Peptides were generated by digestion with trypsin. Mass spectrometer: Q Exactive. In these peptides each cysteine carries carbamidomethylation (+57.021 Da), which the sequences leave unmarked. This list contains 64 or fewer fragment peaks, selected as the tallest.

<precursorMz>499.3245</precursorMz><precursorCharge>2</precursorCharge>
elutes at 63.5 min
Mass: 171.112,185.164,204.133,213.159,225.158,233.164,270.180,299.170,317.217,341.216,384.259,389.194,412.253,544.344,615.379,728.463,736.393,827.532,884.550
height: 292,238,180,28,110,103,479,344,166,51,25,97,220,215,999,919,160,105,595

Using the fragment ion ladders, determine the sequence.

Given a precursor m/z of 499.3245 and a charge of 2+, the neutral mass equals 996.634 Da.

From a start of water plus a proton (19.018), the y ions read from the C-terminal end:
y2 204.133: +185.115 = maybe G + K; order not shown
y3 317.217: +113.084 = L/I
y5 544.344: +227.127 = maybe A + R, or L/I + N, or Q + V; order not shown
y6 615.379: +71.035 = A
y7 728.463: +113.084 = L/I
y8 827.532: +99.069 = V
y9 884.550: +57.018 = G
Whole peptide (MH+) minus the last y ion: 113.09 = L/I

We read the b series from the N-terminus, starting from a proton (1.007):
b2 171.112: +170.105 = maybe A + V, or G + L/I; order not shown
b3 270.180: +99.068 = V

These singly charged ions give only part of the sequence: LGVLA<227.127>L<185.115>. Each L may be isoleucine.

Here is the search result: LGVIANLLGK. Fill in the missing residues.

NL weighs 227.127, for the gap of 227.127.
GK weighs 185.116, for the gap of 185.115.
The peptide's calculated mass is 996.633 Da.

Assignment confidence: very high
Identified fragments:
204.13 y2
317.22 y3
544.34 y5
615.38 y6
728.46 y7
827.53 y8
884.55 y9
171.11 b2
270.18 b3
185.16 int VI-CO
213.16 int VI
299.17 int IAN
341.22 int NLL
412.25 int IANL